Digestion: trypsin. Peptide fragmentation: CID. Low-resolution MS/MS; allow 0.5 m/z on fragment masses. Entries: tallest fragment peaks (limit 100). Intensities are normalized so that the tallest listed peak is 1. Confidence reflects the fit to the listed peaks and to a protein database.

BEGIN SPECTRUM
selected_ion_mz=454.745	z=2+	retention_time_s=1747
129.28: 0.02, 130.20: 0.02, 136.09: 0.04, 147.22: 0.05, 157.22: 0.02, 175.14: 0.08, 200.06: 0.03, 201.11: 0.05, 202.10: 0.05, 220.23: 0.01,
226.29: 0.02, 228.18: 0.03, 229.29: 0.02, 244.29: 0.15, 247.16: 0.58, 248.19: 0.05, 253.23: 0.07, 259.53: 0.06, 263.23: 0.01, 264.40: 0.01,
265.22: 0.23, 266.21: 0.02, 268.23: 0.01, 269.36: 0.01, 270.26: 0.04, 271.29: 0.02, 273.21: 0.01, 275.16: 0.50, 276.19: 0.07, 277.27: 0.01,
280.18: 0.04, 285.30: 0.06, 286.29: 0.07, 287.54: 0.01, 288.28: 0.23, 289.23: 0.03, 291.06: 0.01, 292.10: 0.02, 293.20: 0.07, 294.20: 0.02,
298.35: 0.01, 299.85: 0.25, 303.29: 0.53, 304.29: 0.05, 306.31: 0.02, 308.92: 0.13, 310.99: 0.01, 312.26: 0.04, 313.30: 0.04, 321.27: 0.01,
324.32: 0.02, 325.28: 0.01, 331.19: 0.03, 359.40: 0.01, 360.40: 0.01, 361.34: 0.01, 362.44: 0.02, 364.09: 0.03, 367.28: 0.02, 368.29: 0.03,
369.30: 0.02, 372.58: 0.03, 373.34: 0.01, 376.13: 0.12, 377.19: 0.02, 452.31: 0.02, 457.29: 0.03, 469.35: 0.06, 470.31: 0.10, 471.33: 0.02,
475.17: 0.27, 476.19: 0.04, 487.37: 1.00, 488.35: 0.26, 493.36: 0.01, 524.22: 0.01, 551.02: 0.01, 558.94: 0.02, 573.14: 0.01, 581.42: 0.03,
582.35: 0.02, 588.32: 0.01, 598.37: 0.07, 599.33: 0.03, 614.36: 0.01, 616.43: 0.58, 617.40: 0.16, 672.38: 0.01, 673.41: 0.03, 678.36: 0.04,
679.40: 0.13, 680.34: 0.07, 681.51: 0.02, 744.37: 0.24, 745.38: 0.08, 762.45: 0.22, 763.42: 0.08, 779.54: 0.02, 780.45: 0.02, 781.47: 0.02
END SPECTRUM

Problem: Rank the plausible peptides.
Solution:
1) EYEAIRK, near certain

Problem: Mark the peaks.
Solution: {"y4": 487.37, "y5": 616.43, "y2": 303.29, "b2-H2O": 275.16, "b4-H2O": 475.17, "y4+i": 488.35, "y5-H2O(2+)": 299.85, "b6-H2O": 744.37, "a2": 265.22, "b6": 762.45, "y5+i": 617.40, "y4(2+)": 244.29, "y5(2+)": 308.92, "y4-NH3": 470.31, "b6+i": 763.42, "y5-H2O": 598.37, "b2": 293.20, "y2-NH3": 286.29, "y4-H2O": 469.35, "y2-H2O": 285.30, "y1": 147.22, "imm Y": 136.09, "b4-H2O+i": 476.19, "y1-NH3": 130.20, "y4-NH3+i": 471.33}